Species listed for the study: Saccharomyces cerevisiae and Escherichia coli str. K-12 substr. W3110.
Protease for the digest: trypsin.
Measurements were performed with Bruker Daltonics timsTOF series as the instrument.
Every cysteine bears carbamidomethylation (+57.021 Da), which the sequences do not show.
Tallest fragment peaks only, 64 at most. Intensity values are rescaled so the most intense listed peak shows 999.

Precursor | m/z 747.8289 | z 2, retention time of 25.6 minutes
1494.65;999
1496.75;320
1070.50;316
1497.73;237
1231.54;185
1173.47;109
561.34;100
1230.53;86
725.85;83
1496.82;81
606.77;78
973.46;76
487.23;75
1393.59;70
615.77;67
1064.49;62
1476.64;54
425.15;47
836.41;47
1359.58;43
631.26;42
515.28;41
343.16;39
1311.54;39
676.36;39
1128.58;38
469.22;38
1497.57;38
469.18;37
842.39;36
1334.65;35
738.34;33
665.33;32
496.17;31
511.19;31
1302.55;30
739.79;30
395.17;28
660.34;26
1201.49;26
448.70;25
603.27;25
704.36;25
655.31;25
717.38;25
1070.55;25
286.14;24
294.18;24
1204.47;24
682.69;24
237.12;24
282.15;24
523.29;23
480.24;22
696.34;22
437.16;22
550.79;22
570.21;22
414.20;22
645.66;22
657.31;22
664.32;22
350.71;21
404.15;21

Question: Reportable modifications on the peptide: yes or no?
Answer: No.

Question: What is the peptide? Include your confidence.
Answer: TYCPHCDGPLFK [confident]

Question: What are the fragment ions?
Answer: 237.12 is a2; 294.18 is y2; 425.15 is b3; 487.23 is y8²⁺; 496.17 is b8²⁺; 561.34 is y5; 606.77 is y10-H2O²⁺; 615.77 is y10²⁺; 676.36 is y6; 973.46 is y8; 1070.50 is y9; 1173.47 is a10; 1201.49 is b10; 1230.53 is y10; 1393.59 is y11; 1494.65 is prec

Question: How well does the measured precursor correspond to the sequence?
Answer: theoretical_mz=747.8289; error=+0.1 ppm.

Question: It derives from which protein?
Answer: Alkyl hydroperoxide reductase subunit F (ahpF, P35340, Escherichia coli), residues 343 to 354.

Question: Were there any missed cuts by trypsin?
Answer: It has none.

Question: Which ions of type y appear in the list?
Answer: y2, y5, y6, y8, y9, y10 and y11.